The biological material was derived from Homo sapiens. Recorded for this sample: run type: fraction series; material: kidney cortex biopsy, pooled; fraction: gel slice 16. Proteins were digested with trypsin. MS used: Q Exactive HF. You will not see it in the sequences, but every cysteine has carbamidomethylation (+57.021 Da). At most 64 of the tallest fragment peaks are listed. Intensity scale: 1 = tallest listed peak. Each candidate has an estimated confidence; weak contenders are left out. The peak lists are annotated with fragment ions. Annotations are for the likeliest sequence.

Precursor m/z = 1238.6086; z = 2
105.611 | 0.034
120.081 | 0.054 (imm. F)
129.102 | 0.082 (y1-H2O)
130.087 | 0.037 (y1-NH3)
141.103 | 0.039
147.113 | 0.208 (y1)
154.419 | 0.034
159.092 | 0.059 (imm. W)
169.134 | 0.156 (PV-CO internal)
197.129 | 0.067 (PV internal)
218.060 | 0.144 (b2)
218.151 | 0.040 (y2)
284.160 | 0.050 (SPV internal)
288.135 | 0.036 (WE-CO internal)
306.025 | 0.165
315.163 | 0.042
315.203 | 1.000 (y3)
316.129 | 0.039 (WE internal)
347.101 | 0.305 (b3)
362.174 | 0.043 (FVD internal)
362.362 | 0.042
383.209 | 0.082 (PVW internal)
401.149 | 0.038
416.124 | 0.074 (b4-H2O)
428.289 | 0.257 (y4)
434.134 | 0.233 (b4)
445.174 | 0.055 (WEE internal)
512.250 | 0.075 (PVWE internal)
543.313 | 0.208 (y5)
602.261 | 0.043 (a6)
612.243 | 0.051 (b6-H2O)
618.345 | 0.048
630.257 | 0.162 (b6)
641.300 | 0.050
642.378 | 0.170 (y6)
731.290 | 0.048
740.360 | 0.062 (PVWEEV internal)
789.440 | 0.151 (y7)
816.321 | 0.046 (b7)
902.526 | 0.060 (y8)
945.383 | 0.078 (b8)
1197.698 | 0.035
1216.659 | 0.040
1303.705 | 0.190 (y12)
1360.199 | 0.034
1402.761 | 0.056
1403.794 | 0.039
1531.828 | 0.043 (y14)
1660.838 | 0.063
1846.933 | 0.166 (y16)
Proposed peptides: {"CGESPVWEEVSNSLLFVDIPAK": "firm, 99%"}
PTMs: only the fixed ones | Mass error: +1.4 ppm | Cleavages seen: 15 of 21 | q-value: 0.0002 | From protein: Regucalcin (RGN, Q15493) | Location: 16-37 | Precursor neutral mass: 2475.203 Da